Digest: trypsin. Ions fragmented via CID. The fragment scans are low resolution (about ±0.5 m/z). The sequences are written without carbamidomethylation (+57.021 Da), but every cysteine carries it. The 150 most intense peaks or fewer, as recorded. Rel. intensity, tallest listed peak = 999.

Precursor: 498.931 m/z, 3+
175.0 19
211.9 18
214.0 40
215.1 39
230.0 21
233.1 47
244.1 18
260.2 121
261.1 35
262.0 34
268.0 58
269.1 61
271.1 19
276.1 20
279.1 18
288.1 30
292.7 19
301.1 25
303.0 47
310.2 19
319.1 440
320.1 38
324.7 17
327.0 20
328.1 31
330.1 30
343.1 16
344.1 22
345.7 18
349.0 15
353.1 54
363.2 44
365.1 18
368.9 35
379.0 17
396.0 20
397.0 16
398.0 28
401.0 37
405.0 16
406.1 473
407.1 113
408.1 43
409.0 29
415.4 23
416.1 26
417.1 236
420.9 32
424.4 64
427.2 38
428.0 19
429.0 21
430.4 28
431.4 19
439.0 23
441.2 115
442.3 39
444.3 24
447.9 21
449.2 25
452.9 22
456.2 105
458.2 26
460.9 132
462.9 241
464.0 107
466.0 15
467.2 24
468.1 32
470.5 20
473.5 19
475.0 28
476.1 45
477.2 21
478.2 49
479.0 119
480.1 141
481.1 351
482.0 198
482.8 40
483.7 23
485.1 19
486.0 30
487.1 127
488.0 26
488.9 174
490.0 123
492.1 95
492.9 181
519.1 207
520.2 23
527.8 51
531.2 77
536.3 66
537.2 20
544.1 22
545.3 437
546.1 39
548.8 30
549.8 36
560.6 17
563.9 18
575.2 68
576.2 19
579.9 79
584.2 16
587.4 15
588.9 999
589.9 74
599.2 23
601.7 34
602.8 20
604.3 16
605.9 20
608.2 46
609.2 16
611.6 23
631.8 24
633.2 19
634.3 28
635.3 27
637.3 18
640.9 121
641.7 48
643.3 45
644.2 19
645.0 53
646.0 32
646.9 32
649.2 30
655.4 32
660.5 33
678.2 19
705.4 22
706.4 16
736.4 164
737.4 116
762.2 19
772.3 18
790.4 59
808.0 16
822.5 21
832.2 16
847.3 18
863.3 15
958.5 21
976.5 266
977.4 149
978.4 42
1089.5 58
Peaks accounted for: 588.9: b11++, 406.1: y4, 319.1: y3, 545.3: b10++, 976.5: b9, 519.1: y5 or y10-NH3++, 492.9: precursor-H2O+++, 488.9: b9++, 977.4: b9 13C, 260.2: y5++, 640.9: y12++, 441.2: b4, 407.1: y4 13C, 790.4: b7, 1089.5: b10, 353.1: y7++, 643.3: b6, 442.3: b4 13C, 328.1: b3, 301.1: y3-H2O, 705.4: y7, 644.2: b6 13C
Likeliest peptide: ITLISDFGEISGSR
Est. probability: 99%
Runners-up: none in contention
Chemical formula: C65H107N17O23
Calculated monoisotopic mass: 1493.7726 Da
Matched intensity: 43%